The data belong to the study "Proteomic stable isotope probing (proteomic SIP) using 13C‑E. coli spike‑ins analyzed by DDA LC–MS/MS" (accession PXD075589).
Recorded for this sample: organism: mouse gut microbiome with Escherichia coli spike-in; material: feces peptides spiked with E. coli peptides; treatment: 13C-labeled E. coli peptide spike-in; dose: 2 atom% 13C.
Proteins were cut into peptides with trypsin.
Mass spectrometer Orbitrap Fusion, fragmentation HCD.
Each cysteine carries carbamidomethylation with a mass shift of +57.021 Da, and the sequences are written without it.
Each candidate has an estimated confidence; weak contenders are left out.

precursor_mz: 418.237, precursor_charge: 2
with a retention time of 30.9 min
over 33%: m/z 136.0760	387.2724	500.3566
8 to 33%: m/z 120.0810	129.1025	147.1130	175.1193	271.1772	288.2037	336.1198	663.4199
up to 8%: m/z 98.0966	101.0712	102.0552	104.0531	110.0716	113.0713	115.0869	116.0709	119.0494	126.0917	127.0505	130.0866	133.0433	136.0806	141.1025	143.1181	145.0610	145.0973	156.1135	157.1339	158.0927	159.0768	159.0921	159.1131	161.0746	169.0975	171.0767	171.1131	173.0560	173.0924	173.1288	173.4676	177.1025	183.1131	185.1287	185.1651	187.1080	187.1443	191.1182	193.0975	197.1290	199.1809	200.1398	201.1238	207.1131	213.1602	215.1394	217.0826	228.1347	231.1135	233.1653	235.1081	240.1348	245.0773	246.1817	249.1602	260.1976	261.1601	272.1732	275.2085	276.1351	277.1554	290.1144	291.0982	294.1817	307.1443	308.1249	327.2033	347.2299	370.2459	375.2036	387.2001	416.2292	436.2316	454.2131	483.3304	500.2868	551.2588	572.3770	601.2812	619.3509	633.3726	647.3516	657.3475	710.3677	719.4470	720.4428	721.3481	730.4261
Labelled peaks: 136.0760 imm Y, 145.0610 a2+, 158.0927 y1-NH3+, 173.0560 b2+, 175.1193 y1+, 185.1651 internal IV-CO, 213.1602 internal IV, 249.1602 internal YI-CO, 271.1772 y2-NH3+, 277.1554 internal YI, 288.2037 y2+, 308.1249 a3+, 336.1198 b3+, 370.2459 y3-NH3+, 387.2724 y3+, 483.3304 y4-NH3+, 500.3566 y4+, 663.4199 y5+, 720.4428 y6+
Assignment: DGYIVIR
Probability correct: 99%
Mods: none
Molecular formula: C38H62N10O11
Monoisotopic mass: 834.4600 Da
Backbone bonds with an ion: 6 of 6
Neutral mass: 834.459 Da
Residues whose order the peaks leave open: none